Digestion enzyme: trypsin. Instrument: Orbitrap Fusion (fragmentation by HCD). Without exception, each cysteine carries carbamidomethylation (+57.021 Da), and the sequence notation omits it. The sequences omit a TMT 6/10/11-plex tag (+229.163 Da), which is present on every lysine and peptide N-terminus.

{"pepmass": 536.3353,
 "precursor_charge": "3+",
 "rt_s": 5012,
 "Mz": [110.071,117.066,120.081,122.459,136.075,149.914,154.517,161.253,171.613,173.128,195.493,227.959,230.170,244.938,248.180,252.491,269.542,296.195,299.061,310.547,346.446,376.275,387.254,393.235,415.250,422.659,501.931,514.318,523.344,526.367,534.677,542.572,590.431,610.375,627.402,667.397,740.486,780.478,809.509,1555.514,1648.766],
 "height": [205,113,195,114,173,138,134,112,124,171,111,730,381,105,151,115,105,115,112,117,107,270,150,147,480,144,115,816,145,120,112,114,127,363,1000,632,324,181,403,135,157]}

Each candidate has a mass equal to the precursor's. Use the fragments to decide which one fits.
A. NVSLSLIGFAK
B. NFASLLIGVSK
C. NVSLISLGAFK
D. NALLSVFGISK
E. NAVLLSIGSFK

The answer is E. b and y ions matched: 1 for A, 2 for B, 2 for C, 3 for D and 9 for E.

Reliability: 0.99
Ion assignments:
376.275	y1
523.344	y2
610.375	y3
667.397	y4
780.478	y5
415.250	b2
514.318	b3
627.402	b4
740.486	b5
809.509	b6-H2O
387.254	a2
120.081	Imm-F
230.170	tag ion